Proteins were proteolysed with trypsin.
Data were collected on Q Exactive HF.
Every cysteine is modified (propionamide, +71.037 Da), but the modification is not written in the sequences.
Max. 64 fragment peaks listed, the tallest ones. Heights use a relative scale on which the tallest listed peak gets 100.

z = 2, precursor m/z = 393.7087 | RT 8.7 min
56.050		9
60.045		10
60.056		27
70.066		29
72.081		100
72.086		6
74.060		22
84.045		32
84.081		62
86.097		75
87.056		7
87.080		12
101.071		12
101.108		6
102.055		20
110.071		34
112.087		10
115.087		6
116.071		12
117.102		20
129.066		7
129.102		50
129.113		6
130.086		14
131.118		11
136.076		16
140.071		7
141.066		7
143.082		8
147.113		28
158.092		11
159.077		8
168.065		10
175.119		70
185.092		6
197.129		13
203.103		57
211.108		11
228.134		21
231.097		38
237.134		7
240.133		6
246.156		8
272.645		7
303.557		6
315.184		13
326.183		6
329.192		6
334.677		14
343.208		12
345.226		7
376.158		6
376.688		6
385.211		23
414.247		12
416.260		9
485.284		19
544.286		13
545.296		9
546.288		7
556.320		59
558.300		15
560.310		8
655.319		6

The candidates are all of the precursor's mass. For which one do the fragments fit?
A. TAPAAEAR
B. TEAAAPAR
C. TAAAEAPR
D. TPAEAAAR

TEAAAPAR, option B. For the b and y ions, the match counts are 2 for A, 7 for B, 2 for C and 2 for D.

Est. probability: 0.99
Peak labels: 175.119: y1; 246.156: y2; 343.208: y3; 414.247: y4; 485.284: y5; 556.320: y6; 231.097: b2; 158.092: y1-NH3; 326.183: y3-NH3; 74.060: a1; 203.103: a2; 240.133: internal-AAP; 70.066: imm P; 84.045: imm E-H2O; 102.055: imm E; 112.087: imm R-NH3; 129.113: imm R